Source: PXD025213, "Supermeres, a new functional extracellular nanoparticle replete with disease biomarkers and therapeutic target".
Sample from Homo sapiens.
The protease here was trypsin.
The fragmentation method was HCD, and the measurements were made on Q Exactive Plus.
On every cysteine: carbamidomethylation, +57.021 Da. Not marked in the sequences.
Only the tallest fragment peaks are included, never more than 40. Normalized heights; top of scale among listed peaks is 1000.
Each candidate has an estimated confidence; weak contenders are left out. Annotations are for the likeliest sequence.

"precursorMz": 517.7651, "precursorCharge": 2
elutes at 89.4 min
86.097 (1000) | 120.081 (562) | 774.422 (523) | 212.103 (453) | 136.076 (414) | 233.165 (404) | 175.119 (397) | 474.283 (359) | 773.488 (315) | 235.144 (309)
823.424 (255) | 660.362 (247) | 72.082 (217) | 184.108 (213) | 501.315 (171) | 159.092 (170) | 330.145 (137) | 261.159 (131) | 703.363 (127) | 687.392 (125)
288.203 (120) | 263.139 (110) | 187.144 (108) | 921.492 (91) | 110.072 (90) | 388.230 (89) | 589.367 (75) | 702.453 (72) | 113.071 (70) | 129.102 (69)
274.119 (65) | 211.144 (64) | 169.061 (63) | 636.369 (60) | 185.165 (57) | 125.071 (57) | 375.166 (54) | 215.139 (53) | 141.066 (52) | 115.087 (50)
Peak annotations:
- y1 +R, 175.119
- y2 +L, 288.203
- y3 +W, 474.283
- y4 +W, 660.362
- y5 +Y, 823.424
- b2 +(+26)-AN, 212.103
- b3 +Y, 375.166
- a2, 184.108
- L/I immonium, 86.097
- Y immonium, 136.076
- W immonium, 159.092
Candidates, best first:
#1 (+26)-ANYWWLR [85%]
Precursor error: +2.2 ppm; Bond coverage: 5 of 6; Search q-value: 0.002; Source protein: Bifunctional purine biosynthesis protein ATIC (ATIC, P31939); Position in protein: 462-468; Species: Homo sapiens; Stretches of unproven order: A1-N2